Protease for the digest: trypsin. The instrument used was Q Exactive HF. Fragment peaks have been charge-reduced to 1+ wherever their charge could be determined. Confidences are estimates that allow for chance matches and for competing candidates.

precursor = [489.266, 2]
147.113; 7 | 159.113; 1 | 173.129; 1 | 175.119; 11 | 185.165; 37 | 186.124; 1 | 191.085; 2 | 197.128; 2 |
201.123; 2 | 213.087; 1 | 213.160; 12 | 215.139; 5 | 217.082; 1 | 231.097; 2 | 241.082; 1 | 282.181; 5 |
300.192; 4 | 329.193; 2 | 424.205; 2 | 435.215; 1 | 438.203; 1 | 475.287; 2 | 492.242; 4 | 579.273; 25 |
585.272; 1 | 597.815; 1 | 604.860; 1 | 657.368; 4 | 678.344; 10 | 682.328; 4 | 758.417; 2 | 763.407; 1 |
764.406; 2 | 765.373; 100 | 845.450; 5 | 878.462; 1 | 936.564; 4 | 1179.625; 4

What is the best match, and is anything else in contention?
1. VISVSTSER, probability 99%

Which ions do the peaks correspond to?
int(IS-CO): 173.129
y1: 175.119
a2: 185.165
int(IS): 201.123
b2: 213.160
int(SE): 217.082
b3-H2O: 282.181
b3: 300.192
y4: 492.242
y5: 579.273
y6: 678.344
y7: 765.373
y8: 878.462

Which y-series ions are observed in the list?
y1, y4, y5, y6, y7 and y8.

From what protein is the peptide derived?
Enhancer of mRNA-decapping protein 4 (Edc4, Q3UJB9), residues 161 to 169.

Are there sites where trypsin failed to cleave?
The peptide contains none.